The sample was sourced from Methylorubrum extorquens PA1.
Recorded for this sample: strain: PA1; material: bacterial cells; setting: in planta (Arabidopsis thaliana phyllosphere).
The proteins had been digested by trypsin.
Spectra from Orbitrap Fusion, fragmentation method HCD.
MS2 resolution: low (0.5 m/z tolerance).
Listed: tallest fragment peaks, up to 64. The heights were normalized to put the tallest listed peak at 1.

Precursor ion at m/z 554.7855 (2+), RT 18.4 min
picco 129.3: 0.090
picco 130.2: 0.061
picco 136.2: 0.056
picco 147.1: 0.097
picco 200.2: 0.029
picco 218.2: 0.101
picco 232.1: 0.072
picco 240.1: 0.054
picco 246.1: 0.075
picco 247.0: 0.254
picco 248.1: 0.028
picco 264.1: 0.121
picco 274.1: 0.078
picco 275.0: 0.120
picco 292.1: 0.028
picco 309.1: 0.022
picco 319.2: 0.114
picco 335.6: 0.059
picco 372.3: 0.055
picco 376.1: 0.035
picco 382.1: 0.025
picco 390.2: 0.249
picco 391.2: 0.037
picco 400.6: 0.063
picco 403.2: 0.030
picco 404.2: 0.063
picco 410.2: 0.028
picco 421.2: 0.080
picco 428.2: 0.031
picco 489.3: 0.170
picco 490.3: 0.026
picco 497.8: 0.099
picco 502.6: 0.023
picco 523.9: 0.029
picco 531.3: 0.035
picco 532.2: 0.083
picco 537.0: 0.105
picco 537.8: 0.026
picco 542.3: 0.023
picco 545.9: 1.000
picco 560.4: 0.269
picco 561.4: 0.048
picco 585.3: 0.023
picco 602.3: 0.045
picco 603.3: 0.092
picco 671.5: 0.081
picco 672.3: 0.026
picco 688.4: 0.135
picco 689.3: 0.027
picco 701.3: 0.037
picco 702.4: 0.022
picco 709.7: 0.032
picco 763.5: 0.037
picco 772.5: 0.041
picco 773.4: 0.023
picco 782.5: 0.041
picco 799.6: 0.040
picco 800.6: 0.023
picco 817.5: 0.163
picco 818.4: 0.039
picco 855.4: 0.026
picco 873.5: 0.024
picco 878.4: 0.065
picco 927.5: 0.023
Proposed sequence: QYEQAVATAK
Chance of being right: 0.99
PTMs: none | Formula: C48H77N13O17 | Precursor mass error: +0.4 ppm | Intensity explained: 68% | Backbone bonds with an ion: 8 of 9 | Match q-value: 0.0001 | Measured neutral mass: 1107.556 Da | Stretches of unproven order: Q1-Y2
Interpreted peaks: 147.1 (y1+ +K), 218.2 (y2+ +A), 319.2 (y3+ +T), 390.2 (y4+ +A), 489.3 (y5+ +V), 560.4 (y6+ +A), 688.4 (y7+ +Q), 817.5 (y8+ +E), 292.1 (b2+ +QY), 421.2 (b3+ +E), 200.2 (y2-H2O+), 372.3 (y4-H2O+), 542.3 (y6-H2O+), 274.1 (b2-H2O+), 275.0 (b2-NH3+), 403.2 (b3-H2O+), 404.2 (b3-NH3+), 531.3 (b4-H2O+), 532.2 (b4-NH3+), 602.3 (b5-H2O+), 603.3 (b5-NH3+), 701.3 (b6-H2O+), 772.5 (b7-H2O+), 873.5 (b8-H2O+), 264.1 (a2+), 545.9 (precursor-H2O++), 136.2 (imm. Y), 391.2 (y4+ iso1), 490.3 (y5+ iso1), 561.4 (y6+ iso1), 689.3 (y7+ iso1), 818.4 (y8+ iso1)